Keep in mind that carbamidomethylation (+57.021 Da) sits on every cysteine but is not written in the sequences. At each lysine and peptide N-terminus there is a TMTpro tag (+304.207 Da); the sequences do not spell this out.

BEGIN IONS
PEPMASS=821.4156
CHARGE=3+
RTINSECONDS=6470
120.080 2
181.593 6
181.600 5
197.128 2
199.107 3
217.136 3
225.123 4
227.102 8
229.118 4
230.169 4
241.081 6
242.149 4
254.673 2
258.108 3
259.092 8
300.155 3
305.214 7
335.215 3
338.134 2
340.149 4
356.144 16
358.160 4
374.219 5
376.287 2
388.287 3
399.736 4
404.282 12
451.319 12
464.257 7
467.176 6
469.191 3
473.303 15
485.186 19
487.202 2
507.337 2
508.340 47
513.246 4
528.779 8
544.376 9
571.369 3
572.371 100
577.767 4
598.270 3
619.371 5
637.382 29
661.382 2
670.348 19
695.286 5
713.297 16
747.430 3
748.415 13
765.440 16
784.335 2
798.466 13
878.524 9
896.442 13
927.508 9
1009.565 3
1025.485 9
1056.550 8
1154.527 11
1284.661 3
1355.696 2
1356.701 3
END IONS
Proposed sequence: VS[+79.9663]VPEEELDAMLQEGK
Assignment confidence: 0.99
PTMs: phosphorylation on S2 | Formula: C91[13C]14H175N20[15N]4O38PS | Backbone bonds with an ion: 11 of 15 | Protein's organism: Mus musculus | Measured neutral mass: 2461.225 Da
What each peak is: int. VP 197.128, int. PE-CO 199.107, int. PE 227.102, int. LD 229.118, int. EE-H2O 241.081, int. LQ 242.149, y2^2 254.673, int. QE 258.108, int. EE 259.092, int. LDA 300.155, cleaved tag 305.214, int. PEE-H2O 338.134, int. ELD-H2O 340.149, int. PEE 356.144, int. ELD 358.160, y4-H2O^2 374.219, a1 376.287, b1 404.282, y1 451.319, b2-H3PO4 473.303, int. PEEE 485.186, int. EELD 487.202, y2 508.340, b3-H3PO4 572.371, int. PEEEL 598.270, y3-H2O 619.371, y3 637.382, b3 670.348, int. PEEELD 713.297, y4-H2O 747.430, y4-NH3 748.415, y4 765.440, b5-H3PO4 798.466, y5 878.524, b5 896.442, b6-H3PO4 927.508, y6 1009.565, b6 1025.485, b7-H3PO4 1056.550, b7 1154.527, b9-H3PO4 1284.661, b10-H3PO4 1355.696, b10-H3PO4 iso1 1356.701

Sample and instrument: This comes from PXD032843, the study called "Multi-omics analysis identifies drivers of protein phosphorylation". The sample was taken from Mus musculus. Enzymatic digestion was performed using trypsin. Peptide fragmentation: HCD.